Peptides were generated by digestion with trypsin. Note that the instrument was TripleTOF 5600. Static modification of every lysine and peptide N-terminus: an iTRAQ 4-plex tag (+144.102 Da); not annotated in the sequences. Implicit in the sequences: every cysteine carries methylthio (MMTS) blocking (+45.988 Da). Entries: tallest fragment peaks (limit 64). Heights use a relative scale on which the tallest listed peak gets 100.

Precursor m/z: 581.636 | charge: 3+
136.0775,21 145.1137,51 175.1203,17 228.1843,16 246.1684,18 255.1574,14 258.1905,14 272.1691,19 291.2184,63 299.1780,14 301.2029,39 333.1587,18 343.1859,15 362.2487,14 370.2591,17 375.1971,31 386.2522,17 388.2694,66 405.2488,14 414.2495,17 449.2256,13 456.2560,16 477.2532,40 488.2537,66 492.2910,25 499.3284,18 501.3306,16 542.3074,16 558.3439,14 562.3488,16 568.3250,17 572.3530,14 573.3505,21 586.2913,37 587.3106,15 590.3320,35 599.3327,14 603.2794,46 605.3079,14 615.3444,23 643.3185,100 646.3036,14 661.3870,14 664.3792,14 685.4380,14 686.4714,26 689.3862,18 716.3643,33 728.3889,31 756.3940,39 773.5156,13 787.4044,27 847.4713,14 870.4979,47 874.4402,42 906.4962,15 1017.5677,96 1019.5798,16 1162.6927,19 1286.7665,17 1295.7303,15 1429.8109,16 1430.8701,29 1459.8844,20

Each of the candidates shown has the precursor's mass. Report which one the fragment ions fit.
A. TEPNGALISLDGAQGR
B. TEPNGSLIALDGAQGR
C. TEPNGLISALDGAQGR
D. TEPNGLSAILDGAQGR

Result: C, TEPNGLISALDGAQGR. Ion types: b and y; matched: 7 for A, 8 for B, 10 for C and 8 for D.

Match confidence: high, 99%
Ion assignments: 175.1203 y1, 488.2537 y5, 603.2794 y6, 716.3643 y7, 787.4044 y8, 874.4402 y9, 375.1971 b2, 586.2913 b4, 643.3185 b5, 756.3940 b6